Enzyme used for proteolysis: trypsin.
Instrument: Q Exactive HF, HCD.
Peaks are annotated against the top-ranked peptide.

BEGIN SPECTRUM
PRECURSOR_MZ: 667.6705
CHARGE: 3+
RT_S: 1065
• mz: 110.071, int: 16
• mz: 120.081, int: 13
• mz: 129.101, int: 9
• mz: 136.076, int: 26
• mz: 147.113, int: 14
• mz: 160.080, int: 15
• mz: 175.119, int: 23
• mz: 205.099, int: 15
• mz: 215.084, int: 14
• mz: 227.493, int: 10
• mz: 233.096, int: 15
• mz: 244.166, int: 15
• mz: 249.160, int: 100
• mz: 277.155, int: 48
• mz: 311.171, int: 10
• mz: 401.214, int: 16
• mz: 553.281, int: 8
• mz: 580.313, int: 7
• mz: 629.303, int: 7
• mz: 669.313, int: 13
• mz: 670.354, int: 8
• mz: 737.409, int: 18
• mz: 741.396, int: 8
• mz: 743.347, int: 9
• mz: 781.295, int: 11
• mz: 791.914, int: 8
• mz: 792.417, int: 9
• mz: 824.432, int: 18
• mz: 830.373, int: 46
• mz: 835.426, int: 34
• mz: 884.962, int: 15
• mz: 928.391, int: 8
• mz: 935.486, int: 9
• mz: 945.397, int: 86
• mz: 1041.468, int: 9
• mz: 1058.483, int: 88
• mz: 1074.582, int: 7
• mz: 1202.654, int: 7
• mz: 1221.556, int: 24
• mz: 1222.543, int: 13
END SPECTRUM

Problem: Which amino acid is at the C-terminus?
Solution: That is arginine (R).

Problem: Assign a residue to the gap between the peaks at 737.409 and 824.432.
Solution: Taking the difference yields 87.023, in agreement with serine (S), residue mass 87.032.

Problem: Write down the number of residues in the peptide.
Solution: Residue count: 19.

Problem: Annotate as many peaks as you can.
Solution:
m/z 175.12: y1 +R
m/z 737.41: y6
m/z 824.43: y7 +S
m/z 1074.58: y9 +HL
m/z 1202.65: y11 +GA
m/z 670.35: y12^2 +H
m/z 741.40: y14^2 +AA
m/z 791.91: y15^2 +T
m/z 835.43: y16^2 +S
m/z 884.96: y17^2 +V
m/z 935.49: y18^2 +T
m/z 233.10: b2 +MT
m/z 215.08: b2-18
m/z 205.10: a2
m/z 110.07: immonium H
m/z 792.42: y15^2 13C

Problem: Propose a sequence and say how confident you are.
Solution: MTVSTAAHGAHLSPQLSHR (confidence 0.99)

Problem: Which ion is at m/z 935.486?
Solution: m/z 935.486 represents y18^2, namely the last 18 residues (TVSTAAHGAHLSPQLSHR), charge 2+.

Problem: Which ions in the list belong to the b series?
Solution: b2.